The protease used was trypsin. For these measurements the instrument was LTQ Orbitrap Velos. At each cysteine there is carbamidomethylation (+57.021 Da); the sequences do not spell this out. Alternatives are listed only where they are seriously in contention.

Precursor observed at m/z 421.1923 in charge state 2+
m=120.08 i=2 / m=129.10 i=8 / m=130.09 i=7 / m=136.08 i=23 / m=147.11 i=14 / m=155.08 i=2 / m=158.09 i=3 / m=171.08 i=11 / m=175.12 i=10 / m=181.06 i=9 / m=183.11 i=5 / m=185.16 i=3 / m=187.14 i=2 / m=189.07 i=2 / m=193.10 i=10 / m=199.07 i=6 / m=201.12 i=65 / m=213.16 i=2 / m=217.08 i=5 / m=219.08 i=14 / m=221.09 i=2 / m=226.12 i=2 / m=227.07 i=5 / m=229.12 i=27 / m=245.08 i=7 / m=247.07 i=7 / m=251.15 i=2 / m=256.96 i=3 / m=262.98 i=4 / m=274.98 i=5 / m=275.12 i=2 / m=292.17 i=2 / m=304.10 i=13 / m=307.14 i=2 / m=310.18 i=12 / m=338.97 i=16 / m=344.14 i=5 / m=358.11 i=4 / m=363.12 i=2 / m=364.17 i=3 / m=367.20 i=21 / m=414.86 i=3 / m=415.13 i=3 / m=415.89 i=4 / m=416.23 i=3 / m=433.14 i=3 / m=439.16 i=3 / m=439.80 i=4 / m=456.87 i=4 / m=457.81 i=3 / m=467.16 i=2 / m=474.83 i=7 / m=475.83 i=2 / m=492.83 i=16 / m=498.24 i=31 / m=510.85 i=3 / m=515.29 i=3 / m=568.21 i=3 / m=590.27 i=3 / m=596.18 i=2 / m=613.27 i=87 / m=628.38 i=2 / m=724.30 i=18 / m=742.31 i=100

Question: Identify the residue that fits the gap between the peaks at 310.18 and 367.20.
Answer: The observed gap, 57.02, agrees with the residue mass of glycine (G), 57.02.

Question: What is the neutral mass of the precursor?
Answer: The expression (m/z − 1.00728) × 2 evaluates to 840.370 Da.

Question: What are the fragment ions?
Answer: {"y1 +K": 147.11, "y2 +Y": 310.18, "y3 +G": 367.20, "y4 +M": 498.24, "y5 +D": 613.27, "y6 +E": 742.31, "b2 +VE": 229.12, "b3 +D": 344.14, "y1-18": 129.10, "y1-17": 130.09, "y2-18": 292.17, "y6-18": 724.30, "a2": 201.12, "int. MG": 189.07, "int. GY-28": 193.10, "int. ED-28": 217.08, "int. DM-28": 219.08, "int. GY": 221.09, "int. ED-18": 227.07, "int. ED": 245.08, "int. DM": 247.07, "int. DMG": 304.10, "int. EDMG": 433.14, "int. DMGY": 467.16, "Imm-Y": 136.08}

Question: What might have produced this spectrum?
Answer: VEDMGYK
Conf.: 0.99
Alternatives: none found

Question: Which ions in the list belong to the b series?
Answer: b2 and b3.

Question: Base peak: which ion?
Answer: Ion: y6. m/z: 742.31. Corresponds to the last 6 residues (EDMGYK), charge 1+.